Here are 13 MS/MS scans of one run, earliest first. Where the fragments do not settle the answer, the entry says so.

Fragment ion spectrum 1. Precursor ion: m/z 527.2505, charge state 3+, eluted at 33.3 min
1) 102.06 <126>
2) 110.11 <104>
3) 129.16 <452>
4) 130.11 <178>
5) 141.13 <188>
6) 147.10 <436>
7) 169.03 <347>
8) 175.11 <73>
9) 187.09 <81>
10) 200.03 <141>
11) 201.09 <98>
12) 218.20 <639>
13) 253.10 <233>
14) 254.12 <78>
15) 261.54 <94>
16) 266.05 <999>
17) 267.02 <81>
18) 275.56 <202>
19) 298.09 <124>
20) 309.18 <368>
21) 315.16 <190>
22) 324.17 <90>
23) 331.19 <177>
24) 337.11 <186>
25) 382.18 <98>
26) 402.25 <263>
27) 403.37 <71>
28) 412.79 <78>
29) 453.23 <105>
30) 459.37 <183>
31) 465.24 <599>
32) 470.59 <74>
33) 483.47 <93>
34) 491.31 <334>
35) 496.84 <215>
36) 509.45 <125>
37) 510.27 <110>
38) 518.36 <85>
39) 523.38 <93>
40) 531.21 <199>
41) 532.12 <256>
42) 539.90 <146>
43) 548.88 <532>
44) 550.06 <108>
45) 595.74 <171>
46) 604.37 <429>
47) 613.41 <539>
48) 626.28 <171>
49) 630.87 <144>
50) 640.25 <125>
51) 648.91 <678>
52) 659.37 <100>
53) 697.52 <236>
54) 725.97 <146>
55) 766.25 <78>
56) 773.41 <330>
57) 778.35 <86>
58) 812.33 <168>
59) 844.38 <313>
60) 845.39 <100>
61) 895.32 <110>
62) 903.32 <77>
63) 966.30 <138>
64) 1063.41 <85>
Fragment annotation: 147.10: y1 +K, 218.20: y2 +A, 331.19: y3 +I, 402.25: y4 +A, 531.21: y5 +E, 659.37: y6 +Q, 773.41: y7 +N, 844.38: y8 +A, 491.31: y9++ +H, 548.88: y10++ +D, 613.41: y11++ +E, 648.91: y12++ +A, 697.52: y13++ +P, 465.24: y13+++, 725.97: y14++ +G, 187.09: b2 +EG, 129.16: y1-H2O, 539.90: y10-H2O++, 169.03: b2-H2O, 337.11: b4-H2O, 903.32: b9-H2O, 102.06: a1, 266.05: y5++ or b3-H2O, 110.11: H immonium, 403.37: y4 M+1, 845.39: y8 M+1
Matches: {"EGPAEDHANQEAIAK": "secure"}
Calculated monoisotopic mass: 1578.7274 Da

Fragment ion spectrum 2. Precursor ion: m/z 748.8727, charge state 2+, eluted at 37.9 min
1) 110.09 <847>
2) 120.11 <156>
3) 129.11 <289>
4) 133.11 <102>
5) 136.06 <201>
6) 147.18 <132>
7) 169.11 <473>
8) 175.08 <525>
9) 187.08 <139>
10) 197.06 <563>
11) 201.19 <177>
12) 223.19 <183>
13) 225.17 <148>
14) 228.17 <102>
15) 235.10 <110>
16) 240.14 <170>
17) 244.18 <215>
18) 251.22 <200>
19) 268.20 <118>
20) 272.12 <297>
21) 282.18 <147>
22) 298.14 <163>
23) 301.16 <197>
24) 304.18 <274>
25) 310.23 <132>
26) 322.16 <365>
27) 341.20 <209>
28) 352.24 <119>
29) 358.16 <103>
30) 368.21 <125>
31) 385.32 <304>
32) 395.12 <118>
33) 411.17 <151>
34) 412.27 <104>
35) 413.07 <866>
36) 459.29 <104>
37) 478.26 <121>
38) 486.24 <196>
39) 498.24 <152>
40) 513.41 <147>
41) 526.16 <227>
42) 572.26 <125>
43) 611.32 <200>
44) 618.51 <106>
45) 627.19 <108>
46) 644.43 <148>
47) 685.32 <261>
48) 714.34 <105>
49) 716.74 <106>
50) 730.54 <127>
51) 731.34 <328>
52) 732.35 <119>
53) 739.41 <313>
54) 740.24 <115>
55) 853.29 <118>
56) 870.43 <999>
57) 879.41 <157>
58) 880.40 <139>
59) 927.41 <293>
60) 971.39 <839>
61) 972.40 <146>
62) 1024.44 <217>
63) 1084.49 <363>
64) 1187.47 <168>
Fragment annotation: 175.08: y1 +R, 385.32: y3 +PI, 513.41: y4 +K, 644.43: y5 +M, 870.43: y7 +PE, 971.39: y8 +T, 486.24: y8++, 1084.49: y9 +I, 611.32: y10++ +H, 413.07: b3 +DC(+57.02)H, 526.16: b4 +I, 627.19: b5 +T, 853.29: b7 +PE, 368.21: y3-NH3, 395.12: b3-H2O, 498.24: a4, 739.41: precursor-H2O++, 110.09: H immonium, 972.40: y8 M+1
Matches: {"DC(+57.02)HITPEMKPIR": "secure"}
Calculated monoisotopic mass: 1495.7276 Da

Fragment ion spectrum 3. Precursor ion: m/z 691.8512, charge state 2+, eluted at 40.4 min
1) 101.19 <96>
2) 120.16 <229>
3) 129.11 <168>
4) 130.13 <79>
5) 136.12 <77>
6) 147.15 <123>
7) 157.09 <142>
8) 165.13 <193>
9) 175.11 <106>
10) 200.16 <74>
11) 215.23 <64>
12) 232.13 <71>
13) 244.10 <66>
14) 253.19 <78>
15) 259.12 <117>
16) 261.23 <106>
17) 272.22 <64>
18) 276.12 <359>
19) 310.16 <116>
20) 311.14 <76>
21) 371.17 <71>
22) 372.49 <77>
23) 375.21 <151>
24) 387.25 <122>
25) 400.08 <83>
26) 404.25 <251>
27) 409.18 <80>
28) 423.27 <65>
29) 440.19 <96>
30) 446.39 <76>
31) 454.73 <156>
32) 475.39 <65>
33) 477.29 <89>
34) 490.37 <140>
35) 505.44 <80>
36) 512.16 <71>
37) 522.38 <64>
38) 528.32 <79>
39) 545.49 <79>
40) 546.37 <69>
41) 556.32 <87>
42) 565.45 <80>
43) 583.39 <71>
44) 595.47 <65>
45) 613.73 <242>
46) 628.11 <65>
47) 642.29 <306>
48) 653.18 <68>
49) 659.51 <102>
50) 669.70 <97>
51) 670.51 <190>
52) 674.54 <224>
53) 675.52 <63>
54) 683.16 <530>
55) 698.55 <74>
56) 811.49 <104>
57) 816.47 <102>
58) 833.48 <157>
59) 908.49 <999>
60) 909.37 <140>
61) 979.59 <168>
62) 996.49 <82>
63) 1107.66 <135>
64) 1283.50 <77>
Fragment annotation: 175.11: y1 +R, 232.13: y2 +G, 546.37: y5 +NSL, 811.49: y8 +GAH, 908.49: y9 +P, 454.73: y9++, 979.59: y10 +A, 490.37: y10++, 1107.66: y11 +Q, 276.12: b2 +FQ, 404.25: b3 +Q, 475.39: b4 +A, 157.09: y1-H2O, 215.23: y2-NH3, 528.32: y5-H2O, 545.49: y11-H2O++, 259.12: b2-NH3, 387.25: b3-NH3, 683.16: precursor-H2O++, 909.37: y9 M+1
Matches: {"FQQAPGAHNSLGR": "secure"}
Calculated monoisotopic mass: 1381.6851 Da

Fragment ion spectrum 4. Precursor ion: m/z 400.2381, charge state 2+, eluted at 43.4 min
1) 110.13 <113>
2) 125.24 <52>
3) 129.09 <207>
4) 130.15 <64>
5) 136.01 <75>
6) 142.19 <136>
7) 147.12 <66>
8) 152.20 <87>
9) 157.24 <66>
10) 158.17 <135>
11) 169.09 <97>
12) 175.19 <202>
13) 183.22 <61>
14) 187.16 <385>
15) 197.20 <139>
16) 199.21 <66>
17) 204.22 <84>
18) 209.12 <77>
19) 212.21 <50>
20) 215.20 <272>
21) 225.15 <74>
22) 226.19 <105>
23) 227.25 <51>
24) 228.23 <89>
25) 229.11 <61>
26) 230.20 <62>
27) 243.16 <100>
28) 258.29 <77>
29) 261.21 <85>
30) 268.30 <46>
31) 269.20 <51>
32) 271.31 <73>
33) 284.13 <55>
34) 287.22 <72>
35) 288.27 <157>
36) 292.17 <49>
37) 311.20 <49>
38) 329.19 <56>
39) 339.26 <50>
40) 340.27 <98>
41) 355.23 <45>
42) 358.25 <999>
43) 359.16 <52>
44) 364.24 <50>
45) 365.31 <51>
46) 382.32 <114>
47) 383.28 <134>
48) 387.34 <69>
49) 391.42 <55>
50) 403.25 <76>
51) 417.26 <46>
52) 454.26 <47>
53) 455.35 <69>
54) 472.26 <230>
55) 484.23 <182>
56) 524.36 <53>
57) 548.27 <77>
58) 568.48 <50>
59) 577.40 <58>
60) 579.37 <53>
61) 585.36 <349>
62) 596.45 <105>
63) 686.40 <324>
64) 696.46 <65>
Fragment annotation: 147.12: y1 +K, 204.22: y2 +G, 261.21: y3 +G, 358.25: y4 +P, 472.26: y5 +N, 585.36: y6 +L, 686.40: y7 +T, 215.20: b2 +LT, 596.45: b6, 129.09: y1-H2O, 243.16: y3-H2O, 340.27: y4-H2O, 454.26: y5-H2O, 455.35: y5-NH3, 197.20: b2-H2O, 579.37: b6-NH3, 187.16: a2, 359.16: y4 M+1
Matches: {"LTLNPGGK": "secure"}
Calculated monoisotopic mass: 798.4600 Da

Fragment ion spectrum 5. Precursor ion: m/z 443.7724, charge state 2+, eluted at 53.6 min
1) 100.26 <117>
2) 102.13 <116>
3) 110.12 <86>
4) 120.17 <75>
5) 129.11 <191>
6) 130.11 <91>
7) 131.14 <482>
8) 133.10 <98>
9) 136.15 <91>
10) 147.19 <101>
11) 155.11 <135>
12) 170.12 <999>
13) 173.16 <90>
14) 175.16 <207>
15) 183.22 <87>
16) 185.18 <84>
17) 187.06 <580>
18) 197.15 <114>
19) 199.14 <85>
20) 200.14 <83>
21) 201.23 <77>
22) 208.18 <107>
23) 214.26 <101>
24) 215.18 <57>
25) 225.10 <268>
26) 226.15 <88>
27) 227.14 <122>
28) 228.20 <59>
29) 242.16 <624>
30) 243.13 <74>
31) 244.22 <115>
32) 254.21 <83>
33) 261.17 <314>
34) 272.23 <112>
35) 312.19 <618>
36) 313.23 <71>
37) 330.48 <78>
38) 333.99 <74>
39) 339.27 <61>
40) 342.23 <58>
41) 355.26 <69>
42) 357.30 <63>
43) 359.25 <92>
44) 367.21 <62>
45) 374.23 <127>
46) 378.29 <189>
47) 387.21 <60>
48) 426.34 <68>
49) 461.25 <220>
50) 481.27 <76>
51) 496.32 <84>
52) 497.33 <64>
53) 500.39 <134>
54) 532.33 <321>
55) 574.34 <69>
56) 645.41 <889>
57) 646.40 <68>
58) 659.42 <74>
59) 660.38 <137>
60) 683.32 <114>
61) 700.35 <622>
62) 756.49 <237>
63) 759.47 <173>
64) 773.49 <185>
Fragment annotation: 147.19: y1 +K, 261.17: y2 +N, 374.23: y3 +L, 461.25: y4 +S, 532.33: y5 +A, 645.41: y6 +L, 773.49: y7 +Q, 387.21: y7++, 242.16: b2 +LQ, 355.26: b3 +L, 426.34: b4 +A, 129.11: y1-H2O, 357.30: y3-NH3, 756.49: y7-NH3, 225.10: b2-NH3, 496.32: b5-NH3, 214.26: a2, 646.40: y6 M+1
Matches: {"LQLASLNK": "uncertain", "LQIASLNK": "uncertain"}
The I/L forms fit the peaks equally well.

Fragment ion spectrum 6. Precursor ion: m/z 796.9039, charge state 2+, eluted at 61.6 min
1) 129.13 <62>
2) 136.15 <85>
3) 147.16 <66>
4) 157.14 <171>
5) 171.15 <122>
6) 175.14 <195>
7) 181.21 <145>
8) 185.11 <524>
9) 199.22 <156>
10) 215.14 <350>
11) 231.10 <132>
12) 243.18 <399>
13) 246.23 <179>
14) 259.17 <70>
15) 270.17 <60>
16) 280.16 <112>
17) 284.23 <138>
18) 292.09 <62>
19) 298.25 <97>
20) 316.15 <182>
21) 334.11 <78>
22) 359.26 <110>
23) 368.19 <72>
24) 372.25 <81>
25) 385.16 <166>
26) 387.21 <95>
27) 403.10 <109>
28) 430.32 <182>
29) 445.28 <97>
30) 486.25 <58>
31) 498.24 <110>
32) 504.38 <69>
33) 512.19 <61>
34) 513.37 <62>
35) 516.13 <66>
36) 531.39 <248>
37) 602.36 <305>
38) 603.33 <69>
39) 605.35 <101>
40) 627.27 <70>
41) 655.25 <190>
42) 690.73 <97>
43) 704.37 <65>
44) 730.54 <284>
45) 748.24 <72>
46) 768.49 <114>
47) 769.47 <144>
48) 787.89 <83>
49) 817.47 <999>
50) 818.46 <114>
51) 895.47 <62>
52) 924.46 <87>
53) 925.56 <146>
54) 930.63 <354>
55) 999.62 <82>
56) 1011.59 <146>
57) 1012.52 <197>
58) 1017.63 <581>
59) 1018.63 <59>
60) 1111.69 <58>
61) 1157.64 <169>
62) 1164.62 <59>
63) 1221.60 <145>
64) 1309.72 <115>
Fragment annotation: 175.14: y1 +R, 246.23: y2 +A, 359.26: y3 +L, 430.32: y4 +A, 531.39: y5 +T, 602.36: y6 +A, 730.54: y7 +Q, 817.47: y8 +S, 930.63: y9 +L, 1017.63: y10 +S, 1164.62: y11 +M(+15.99), 1221.60: y12 +G, 243.18: b2 +LE, 372.25: b3 +E, 157.14: y1-H2O, 513.37: y5-H2O, 999.62: y10-H2O, 215.14: a2, 787.89: precursor-H2O++, 603.33: y6 M+1, 818.46: y8 M+1, 1018.63: y10 M+1
Matches: {"LEEGM(+15.99)SLSQATALAR": "secure"}
Calculated monoisotopic mass: 1591.7876 Da

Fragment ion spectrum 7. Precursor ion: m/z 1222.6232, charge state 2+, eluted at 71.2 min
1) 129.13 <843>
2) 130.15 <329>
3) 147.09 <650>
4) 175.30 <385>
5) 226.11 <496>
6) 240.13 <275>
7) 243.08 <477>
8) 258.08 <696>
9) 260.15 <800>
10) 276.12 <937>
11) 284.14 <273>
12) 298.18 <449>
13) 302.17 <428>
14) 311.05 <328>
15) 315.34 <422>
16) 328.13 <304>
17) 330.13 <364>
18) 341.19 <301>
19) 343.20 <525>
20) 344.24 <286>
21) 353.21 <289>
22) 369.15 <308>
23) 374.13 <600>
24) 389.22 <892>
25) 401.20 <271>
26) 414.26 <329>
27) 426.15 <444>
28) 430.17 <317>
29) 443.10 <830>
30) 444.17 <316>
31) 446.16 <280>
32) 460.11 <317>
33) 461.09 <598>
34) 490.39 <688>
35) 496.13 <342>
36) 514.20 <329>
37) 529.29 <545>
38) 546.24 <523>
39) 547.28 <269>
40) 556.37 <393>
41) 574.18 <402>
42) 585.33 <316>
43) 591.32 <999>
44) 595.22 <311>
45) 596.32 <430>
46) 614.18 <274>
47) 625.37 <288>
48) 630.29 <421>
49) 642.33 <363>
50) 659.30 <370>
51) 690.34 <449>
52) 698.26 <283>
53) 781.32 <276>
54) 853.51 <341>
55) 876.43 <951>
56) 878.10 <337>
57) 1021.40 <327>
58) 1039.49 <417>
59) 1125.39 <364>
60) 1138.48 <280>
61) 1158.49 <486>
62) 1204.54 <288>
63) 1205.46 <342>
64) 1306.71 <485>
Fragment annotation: 147.09: y1 +K, 276.12: y2 +E, 389.22: y3 +L, 490.39: y4 +T, 591.32: y5 +T, 690.34: y6 +V, 876.43: y8 +GE, 1205.46: y11 +TID, 1306.71: y12 +T, 260.15: b2 +MQ, 374.13: b3 +N, 461.09: b4 +S, 574.18: b5 +L, 1039.49: b9, 1138.48: b10 +V, 129.13: y1-H2O, 243.08: b2-NH3
Matches: {"MQNSLLNTHVTTIDGEVTTLEK": "secure"}
Calculated monoisotopic mass: 2443.2265 Da

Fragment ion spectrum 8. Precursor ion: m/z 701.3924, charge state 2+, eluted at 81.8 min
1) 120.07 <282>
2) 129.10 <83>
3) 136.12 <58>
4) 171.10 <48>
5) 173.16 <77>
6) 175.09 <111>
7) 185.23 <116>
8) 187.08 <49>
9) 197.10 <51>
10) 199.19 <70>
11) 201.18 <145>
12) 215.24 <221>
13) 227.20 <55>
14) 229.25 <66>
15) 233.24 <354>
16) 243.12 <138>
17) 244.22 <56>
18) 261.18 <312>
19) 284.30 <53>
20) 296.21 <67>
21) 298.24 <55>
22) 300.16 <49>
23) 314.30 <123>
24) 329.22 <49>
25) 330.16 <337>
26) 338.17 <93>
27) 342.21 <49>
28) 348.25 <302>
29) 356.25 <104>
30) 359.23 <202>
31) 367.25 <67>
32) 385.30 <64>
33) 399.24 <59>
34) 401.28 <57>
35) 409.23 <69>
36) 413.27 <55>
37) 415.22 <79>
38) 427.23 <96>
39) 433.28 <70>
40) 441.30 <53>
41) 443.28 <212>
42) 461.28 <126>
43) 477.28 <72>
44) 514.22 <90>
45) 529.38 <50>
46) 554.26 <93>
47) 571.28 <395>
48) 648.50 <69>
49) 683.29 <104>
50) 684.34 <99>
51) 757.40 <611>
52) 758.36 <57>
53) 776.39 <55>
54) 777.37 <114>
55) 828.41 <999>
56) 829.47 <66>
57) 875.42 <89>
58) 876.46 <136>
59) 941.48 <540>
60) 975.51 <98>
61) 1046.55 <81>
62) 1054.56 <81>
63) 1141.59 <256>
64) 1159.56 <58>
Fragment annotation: 175.09: y1 +R, 359.23: y3 +IA, 571.28: y5 +PD, 757.40: y7 +GE, 828.41: y8 +A, 941.48: y9 +I, 1054.56: y10 +L, 1141.59: y11 +S, 261.18: b2 +FL, 348.25: b3 +S, 461.28: b4 +L, 342.21: y3-NH3, 554.26: y5-NH3, 683.29: y6-NH3, 243.12: b2-H2O, 330.16: b3-H2O, 443.28: b4-H2O, 233.24: a2, 433.28: a4, 758.36: y7 M+1, 829.47: y8 M+1
Matches: {"FLSLIAGEPDIAR": "secure"}
Calculated monoisotopic mass: 1400.7664 Da

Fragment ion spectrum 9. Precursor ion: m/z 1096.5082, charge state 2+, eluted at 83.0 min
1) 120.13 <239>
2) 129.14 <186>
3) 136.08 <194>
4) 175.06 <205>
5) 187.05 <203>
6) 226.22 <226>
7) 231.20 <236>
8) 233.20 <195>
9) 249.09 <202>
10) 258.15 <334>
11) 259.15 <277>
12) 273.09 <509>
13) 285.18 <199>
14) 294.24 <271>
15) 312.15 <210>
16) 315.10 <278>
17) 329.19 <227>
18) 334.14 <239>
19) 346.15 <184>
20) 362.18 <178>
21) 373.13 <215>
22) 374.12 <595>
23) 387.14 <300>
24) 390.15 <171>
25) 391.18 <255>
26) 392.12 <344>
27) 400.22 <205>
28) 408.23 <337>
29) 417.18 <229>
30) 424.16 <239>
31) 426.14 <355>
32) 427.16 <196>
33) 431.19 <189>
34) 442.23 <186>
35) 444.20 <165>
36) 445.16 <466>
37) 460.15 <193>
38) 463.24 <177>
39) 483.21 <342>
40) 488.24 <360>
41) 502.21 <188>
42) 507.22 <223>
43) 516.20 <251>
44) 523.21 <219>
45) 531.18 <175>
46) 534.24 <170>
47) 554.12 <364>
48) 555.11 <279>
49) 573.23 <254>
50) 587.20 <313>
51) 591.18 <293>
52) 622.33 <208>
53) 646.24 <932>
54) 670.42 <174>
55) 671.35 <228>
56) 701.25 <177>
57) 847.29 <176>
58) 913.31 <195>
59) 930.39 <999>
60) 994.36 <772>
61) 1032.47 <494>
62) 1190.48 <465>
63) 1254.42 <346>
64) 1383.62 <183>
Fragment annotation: 294.24: y2 +FK, 408.23: y3 +N, 507.22: y4 +V, 622.33: y5 +D, 994.36: y8 +PQM(+15.99), 1254.42: y10 +PY, 701.25: y11++ +F, 1032.47: y18++, 392.12: b3 +EFD, 463.24: b4 +A, 534.24: b5 +A, 591.18: b6 +G, 129.14: y1-H2O, 390.15: y3-H2O, 391.18: y3-NH3, 1383.62: y11-H2O, 374.12: b3-H2O, 445.16: b4-H2O, 516.20: b5-H2O, 573.23: b6-H2O, 249.09: a2, 120.13: F immonium, 136.08: Y immonium
Matches: {"EFDAAGISFPYPQM(+15.99)DVNFK": "secure"}
Calculated monoisotopic mass: 2190.9932 Da

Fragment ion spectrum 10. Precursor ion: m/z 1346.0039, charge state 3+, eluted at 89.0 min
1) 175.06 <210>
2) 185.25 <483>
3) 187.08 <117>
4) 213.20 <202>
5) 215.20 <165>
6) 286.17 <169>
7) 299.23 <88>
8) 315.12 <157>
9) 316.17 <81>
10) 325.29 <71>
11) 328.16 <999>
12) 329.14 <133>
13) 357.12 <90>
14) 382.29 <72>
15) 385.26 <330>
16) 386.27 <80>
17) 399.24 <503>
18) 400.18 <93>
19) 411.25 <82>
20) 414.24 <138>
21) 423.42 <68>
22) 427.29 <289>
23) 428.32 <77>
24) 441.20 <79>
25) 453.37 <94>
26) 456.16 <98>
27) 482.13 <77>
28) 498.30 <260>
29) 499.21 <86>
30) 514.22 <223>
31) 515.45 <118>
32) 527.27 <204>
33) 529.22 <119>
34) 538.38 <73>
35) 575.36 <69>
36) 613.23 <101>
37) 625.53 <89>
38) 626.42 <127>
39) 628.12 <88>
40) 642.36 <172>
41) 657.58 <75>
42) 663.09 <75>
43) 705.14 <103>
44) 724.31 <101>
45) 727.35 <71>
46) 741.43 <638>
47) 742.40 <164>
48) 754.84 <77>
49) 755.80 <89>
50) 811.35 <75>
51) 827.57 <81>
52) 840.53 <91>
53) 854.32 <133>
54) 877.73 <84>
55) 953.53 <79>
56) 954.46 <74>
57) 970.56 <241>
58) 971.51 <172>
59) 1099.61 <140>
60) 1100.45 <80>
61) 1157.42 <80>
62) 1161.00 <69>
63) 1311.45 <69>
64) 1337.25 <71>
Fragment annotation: 175.06: y1 +R, 385.26: y3 +PL, 514.22: y4 +E, 642.36: y5 +K, 970.56: y9, 1099.61: y10 +E, 705.14: y13++ +PVI, 213.20: b2 +LV, 328.16: b3 +D, 427.29: b4 +V, 498.30: b5 +A, 626.42: b6 +Q, 854.32: b8 +DL, 724.31: b7-NH3, 185.25: a2, 399.24: a4, 741.43: y6 or b7, 386.27: y3 M+1, 428.32: b4 M+1, 499.21: b5 M+1, 971.51: y9 M+1, 1100.45: y10 M+1
Matches: {"LVDVAQDLVVTEDDC(+57.02)GTHEGILM(+15.99)TPVIEGGDVKEPLR": "secure"}
Calculated monoisotopic mass: 4034.9817 Da

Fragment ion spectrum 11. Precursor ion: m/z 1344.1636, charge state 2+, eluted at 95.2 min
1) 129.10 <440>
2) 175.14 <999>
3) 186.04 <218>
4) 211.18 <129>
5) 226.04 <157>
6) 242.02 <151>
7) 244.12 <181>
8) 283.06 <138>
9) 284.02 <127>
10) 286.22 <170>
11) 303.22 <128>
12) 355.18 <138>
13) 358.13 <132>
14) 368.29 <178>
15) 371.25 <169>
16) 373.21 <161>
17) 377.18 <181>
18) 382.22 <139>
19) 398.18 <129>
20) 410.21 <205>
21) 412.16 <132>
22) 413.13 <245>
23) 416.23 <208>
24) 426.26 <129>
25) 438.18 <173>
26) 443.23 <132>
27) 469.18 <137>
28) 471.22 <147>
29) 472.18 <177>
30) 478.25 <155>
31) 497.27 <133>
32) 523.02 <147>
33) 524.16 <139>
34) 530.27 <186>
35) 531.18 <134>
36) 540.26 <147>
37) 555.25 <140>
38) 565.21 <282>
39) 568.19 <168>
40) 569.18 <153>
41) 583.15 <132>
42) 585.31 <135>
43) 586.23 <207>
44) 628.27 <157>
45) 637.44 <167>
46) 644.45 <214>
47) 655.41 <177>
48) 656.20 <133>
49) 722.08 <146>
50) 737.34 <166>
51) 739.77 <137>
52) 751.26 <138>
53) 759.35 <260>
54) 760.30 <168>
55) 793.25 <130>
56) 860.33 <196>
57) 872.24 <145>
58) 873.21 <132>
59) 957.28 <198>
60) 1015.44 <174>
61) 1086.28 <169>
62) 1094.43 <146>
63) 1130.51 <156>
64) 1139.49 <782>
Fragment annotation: 175.14: y1 +R, 377.18: y3 +SD, 737.34: y6 +FNV, 1094.43: y9 +QTQ, 1139.49: y19++, 410.21: b3 +MYD, 957.28: b7, 1086.28: b8 +E, 555.25: b4-H2O, 382.22: a3
Matches: {"MYDYLRDELPALIQTQFNVSDR": "probable"}
Calculated monoisotopic mass: 2686.3061 Da

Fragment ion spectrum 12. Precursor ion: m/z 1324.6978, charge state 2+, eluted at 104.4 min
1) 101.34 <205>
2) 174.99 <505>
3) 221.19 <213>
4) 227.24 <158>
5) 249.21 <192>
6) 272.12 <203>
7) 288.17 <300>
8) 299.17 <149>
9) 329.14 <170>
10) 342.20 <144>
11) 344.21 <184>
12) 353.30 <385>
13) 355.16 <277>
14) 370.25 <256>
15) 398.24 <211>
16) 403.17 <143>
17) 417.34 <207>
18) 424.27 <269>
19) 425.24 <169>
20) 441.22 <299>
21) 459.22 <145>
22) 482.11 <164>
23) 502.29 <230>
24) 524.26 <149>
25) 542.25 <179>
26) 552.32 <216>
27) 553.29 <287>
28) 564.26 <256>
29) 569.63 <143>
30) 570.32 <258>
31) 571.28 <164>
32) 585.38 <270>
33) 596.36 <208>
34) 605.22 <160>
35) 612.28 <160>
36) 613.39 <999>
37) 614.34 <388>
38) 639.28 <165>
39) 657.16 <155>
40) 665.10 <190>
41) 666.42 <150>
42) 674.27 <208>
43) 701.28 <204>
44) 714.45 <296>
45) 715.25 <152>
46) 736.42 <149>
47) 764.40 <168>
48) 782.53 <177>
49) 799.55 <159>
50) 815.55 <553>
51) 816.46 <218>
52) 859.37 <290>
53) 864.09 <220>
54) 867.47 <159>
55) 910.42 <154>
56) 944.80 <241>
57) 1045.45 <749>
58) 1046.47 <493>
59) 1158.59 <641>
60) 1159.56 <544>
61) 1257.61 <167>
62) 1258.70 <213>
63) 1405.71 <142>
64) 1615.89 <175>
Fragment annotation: 174.99: y1 +R, 288.17: y2 +L, 417.34: y3 +E, 613.39: y5 +PV, 714.45: y6 +T, 815.55: y7 +T, 1045.45: y9 +TE, 1158.59: y10 +I, 1257.61: y11 +V, 249.21: b2 +FT, 596.36: y5-NH3, 344.21: b3-H2O, 459.22: b4-NH3, 221.19: a2, 614.34: y5 M+1, 715.25: y6 M+1, 816.46: y7 M+1, 1046.47: y9 M+1, 1159.56: y10 M+1
Matches: {"FTINGVGSSGNPLFVITETTPVELR": "probable"}
Calculated monoisotopic mass: 2647.3857 Da; Taxon: Salmonella phage

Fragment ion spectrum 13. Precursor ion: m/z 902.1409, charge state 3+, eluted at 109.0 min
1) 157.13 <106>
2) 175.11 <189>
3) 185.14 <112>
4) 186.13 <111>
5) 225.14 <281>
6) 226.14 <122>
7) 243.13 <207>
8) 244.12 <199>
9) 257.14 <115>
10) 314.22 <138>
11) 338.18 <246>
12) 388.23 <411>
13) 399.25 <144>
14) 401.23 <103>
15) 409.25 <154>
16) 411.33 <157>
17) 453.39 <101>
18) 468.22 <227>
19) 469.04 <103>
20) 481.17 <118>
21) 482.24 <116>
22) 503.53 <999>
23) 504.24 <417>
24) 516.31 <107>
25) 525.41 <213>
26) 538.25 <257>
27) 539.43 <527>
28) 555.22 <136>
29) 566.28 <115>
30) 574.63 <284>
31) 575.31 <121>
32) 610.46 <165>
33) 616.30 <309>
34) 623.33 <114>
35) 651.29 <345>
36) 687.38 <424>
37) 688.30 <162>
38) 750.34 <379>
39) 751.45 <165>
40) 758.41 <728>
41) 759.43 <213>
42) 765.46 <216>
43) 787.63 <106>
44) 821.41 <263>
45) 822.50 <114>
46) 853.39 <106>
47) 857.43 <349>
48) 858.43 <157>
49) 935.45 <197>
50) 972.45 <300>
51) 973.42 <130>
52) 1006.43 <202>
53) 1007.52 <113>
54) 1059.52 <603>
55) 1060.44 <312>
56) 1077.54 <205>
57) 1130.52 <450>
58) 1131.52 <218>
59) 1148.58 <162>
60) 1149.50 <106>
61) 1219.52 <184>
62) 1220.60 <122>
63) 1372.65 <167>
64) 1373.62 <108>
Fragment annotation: 175.11: y1 +R, 388.23: y3 +NV, 616.30: y5 +LD, 687.38: y6 +A, 758.41: y7 +A, 857.43: y8 +V, 972.45: y9 +D, 1059.52: y10 +S, 1130.52: y11 +A, 1372.65: y13 +NQ, 225.14: b2 +SH, 338.18: b3 +L, 409.25: b4 +A, 538.25: b5 +E, 651.29: b6 +L, 750.34: b7 +V, 821.41: b8 +A, 411.33: b8++, 935.45: b9 +N, 468.22: b9++, 1006.43: b10 +A, 504.24: b10++, 1077.54: b11 +A, 539.43: b11++, 1219.52: b13 +AA, 610.46: b13++, 157.13: y1-H2O, 257.14: y2-NH3, 623.33: a6, 1148.58: b12 or y23++, 688.30: y6 M+1, 751.45: b7 M+1, 759.43: y7 M+1, 822.50: b8 M+1, 858.43: y8 M+1, 973.42: y9 M+1, 1007.52: b10 M+1, 1060.44: y10 M+1, 1220.60: b13 M+1, 1373.62: y13 M+1
Matches: {"SHLAELVANAAAAINQASDVAALDNVR": "secure"}
Calculated monoisotopic mass: 2703.3940 Da

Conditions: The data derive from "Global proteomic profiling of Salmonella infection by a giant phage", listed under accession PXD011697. Species sampled: Salmonella phage SPN3US. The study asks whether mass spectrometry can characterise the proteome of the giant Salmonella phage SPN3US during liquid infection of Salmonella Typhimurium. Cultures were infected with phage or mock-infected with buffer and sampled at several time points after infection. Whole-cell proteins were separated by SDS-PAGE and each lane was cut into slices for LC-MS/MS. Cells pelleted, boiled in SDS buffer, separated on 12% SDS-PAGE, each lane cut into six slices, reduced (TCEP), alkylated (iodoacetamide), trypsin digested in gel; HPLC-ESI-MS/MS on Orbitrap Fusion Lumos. Experimental condition: material: cells; medium: M9CA medium with glucose. Digestion enzyme: trypsin. MS used: Orbitrap Fusion Lumos. Fragments were measured at unit resolution, so match them within 0.5 m/z.